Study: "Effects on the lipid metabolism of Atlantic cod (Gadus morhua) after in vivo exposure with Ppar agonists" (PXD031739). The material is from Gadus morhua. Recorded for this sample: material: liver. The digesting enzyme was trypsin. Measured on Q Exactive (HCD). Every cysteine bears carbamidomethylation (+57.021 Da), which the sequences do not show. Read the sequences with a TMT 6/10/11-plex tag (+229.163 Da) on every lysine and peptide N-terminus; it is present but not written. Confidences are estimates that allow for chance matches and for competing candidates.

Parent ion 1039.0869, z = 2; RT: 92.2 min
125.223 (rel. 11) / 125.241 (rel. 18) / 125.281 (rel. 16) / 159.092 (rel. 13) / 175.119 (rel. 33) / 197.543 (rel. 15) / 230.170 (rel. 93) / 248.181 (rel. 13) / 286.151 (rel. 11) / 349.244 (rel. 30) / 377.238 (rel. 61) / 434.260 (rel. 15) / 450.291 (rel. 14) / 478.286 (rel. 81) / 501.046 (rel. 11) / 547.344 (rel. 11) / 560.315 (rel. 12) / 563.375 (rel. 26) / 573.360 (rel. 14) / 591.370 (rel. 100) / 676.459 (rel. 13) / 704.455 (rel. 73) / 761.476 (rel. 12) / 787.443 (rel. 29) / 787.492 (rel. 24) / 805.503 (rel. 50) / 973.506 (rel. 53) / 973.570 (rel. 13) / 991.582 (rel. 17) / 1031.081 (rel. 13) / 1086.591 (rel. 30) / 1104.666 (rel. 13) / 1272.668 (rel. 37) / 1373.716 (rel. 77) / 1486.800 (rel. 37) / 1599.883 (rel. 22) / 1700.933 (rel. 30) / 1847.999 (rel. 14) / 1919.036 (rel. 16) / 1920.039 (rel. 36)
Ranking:
1. FTLITWIGENISGLQR [99%]
PTMs: only the fixed ones | Molecular formula: C93[13C]4H154N23[15N]O26 | Theoretical neutral mass: 2076.1571 Da | Matched intensity: 83% | Neutral mass: 2076.159 Da | Residues whose order the peaks leave open: G8-E9, N10-I11, S12-Q15
Marked peaks: [(159.092, "Imm-W"), (175.119, "y1"), (230.170, "tag ion"), (286.151, "y2-NH3"), (349.244, "a1"), (377.238, "b1"), (450.291, "a2"), (478.286, "b2"), (560.315, "y5"), (563.375, "a3"), (573.360, "b3-H2O"), (591.370, "b3"), (676.459, "a4"), (704.455, "b4"), (787.443, "y7"), (787.492, "b5-H2O"), (805.503, "b5"), (973.506, "y9"), (973.570, "b6-H2O"), (991.582, "b6"), (1086.591, "y10"), (1104.666, "b7"), (1272.668, "y11"), (1373.716, "y12"), (1486.800, "y13"), (1599.883, "y14"), (1700.933, "y15")]